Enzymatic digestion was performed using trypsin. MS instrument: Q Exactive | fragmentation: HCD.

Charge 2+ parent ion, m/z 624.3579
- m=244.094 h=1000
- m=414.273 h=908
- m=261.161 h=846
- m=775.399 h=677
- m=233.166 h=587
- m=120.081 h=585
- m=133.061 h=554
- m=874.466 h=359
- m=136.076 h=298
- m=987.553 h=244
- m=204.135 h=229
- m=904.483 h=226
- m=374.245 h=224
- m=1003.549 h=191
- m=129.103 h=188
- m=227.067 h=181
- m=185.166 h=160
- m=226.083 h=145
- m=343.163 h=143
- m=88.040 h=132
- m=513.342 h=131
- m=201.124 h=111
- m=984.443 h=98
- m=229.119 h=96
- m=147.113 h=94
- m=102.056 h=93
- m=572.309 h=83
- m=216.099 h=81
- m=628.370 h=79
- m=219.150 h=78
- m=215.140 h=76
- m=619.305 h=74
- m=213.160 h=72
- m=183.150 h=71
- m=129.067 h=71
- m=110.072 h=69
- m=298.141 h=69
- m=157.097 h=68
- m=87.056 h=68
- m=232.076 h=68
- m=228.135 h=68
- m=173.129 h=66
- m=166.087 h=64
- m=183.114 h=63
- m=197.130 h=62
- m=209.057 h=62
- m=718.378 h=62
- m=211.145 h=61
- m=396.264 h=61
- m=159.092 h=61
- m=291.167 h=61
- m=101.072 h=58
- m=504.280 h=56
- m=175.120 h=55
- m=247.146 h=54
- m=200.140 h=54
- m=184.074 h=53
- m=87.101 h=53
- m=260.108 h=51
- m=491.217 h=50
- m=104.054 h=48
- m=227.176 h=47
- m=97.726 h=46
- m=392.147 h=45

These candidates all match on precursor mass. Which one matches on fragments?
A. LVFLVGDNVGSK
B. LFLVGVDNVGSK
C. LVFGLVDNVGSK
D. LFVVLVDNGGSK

B fits best. Matched b and y fragment ions: 6 for A, 10 for B, 6 for C and 4 for D.

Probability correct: 0.98
Fragment matches:
- 147.113: y1
- 291.167: y3
- 504.280: y5
- 619.305: y6
- 718.378: y7
- 775.399: y8
- 874.466: y9
- 987.553: y10
- 261.161: b2
- 374.245: b3
- 129.103: y1-H2O
- 233.166: a2
- 87.056: imm(N)
- 88.040: imm(D)
- 120.081: imm(F)